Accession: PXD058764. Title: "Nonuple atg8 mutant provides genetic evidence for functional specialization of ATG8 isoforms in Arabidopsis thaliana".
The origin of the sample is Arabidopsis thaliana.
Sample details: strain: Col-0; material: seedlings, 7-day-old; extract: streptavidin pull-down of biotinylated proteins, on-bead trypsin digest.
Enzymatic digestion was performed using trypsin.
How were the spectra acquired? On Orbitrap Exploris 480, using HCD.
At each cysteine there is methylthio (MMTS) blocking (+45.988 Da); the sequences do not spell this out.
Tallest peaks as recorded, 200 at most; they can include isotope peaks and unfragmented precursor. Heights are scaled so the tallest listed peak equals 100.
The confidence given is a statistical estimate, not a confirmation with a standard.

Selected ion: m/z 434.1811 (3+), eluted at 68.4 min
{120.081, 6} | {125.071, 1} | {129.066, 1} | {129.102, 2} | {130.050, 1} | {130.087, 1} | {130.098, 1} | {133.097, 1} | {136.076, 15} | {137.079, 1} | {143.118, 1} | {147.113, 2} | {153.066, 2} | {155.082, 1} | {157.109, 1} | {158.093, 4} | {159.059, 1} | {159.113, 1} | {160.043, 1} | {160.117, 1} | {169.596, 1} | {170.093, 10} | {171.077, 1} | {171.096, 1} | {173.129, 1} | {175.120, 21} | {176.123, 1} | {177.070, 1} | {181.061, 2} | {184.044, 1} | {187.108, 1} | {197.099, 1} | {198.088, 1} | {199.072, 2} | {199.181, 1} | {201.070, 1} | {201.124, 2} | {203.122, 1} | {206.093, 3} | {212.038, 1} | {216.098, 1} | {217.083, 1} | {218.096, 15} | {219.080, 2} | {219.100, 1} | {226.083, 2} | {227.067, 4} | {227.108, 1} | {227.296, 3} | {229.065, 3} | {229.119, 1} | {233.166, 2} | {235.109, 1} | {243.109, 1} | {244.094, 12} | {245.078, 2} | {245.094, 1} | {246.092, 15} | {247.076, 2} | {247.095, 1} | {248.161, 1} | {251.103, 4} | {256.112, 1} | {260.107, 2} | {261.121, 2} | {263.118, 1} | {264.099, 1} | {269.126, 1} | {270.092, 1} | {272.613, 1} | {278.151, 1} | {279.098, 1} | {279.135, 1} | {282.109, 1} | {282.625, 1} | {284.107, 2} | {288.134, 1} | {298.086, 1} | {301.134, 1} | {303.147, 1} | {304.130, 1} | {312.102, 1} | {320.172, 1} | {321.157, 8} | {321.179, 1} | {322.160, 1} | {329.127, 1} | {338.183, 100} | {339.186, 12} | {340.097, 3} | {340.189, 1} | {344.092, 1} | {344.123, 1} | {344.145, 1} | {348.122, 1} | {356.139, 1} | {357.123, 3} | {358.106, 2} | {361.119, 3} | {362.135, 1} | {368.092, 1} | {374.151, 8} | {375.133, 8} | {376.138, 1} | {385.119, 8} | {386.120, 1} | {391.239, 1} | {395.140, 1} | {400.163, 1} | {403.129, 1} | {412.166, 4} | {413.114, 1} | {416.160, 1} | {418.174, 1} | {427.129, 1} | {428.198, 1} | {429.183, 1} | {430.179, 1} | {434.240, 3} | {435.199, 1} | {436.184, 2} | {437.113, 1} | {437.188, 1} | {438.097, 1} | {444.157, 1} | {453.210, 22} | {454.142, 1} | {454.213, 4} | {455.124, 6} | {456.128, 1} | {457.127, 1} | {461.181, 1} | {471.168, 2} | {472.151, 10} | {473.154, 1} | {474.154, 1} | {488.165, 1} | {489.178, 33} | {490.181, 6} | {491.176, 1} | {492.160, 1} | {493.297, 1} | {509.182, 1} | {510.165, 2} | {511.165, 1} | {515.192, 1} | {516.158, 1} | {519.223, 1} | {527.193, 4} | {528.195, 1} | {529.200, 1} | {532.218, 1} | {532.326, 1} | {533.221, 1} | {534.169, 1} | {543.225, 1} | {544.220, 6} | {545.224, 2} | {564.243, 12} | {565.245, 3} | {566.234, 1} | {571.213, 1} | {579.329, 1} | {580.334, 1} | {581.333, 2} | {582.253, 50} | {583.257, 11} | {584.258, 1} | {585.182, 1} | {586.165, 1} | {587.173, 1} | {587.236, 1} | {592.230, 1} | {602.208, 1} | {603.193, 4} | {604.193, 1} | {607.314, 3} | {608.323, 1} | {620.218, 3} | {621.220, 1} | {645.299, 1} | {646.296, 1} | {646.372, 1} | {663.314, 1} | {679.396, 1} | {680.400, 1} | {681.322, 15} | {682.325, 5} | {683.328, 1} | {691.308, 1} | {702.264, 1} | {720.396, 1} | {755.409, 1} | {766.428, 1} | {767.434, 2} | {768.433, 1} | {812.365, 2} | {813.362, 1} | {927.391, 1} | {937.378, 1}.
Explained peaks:
y1 +R	175.120
y2 +Y	338.183
y2++	169.596
y3 +D	453.210
y3++	227.108
y4 +E	582.253
y5 +V	681.322
y6 +M	812.365
y7 +D	927.391
b2 +NM	246.092
b3 +Q	374.151
b4 +D	489.178
b5 +M	620.218
y1-H2O	157.109
y1-NH3	158.093
y2-H2O	320.172
y2-NH3	321.157
y3-H2O	435.199
y3-NH3	436.184
y4-H2O	564.243
y4-H2O++	282.625
y5-H2O	663.314
y8-H2O++	519.223
b2-NH3	229.065
b3-H2O	356.139
b3-NH3	357.123
b4-H2O	471.168
b4-NH3	472.151
b5-H2O	602.208
b5-NH3	603.193
b6-NH3	702.264
a2	218.096
a4	461.181
internal VE-CO	201.124
internal QD-CO	216.098
internal ED-CO	217.083
internal DM-CO	219.080
internal ED-H2O	227.067
internal VE	229.119
internal QD	244.094
internal ED	245.078
internal DM	247.076
internal DY-CO	251.103
internal MQ	260.107
internal DY	279.098
internal VED	344.145
internal MQD	375.133
Y immonium	136.076
Y immonium 13C	137.079
y1 13C	176.123
a2 13C	219.100
internal QD 13C	245.094
b2 13C	247.095
y2-NH3 13C	322.160
y2 13C	339.186
y2 13C2	340.189
internal MQD 13C	376.138
y3-NH3 13C	437.188
y3 13C	454.213
b4-NH3 13C	473.154
b4-NH3 13C2	474.154
b4 13C	490.181
y4-H2O 13C	565.245
y4 13C	583.257
y4 13C2	584.258
b5-NH3 13C	604.193
b5 13C	621.220
y5 13C	682.325
y5 13C2	683.328
y6 13C	813.362
Best hit: NMQDMVEDYR (confidence 99%)
Mods: none | Precursor error: -0.7 ppm | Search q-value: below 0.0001 | From protein: Keratin, type II cytoskeletal 1 (KRT1, P04264) | Taxon: Homo sapiens | Observed mass: 1299.521 Da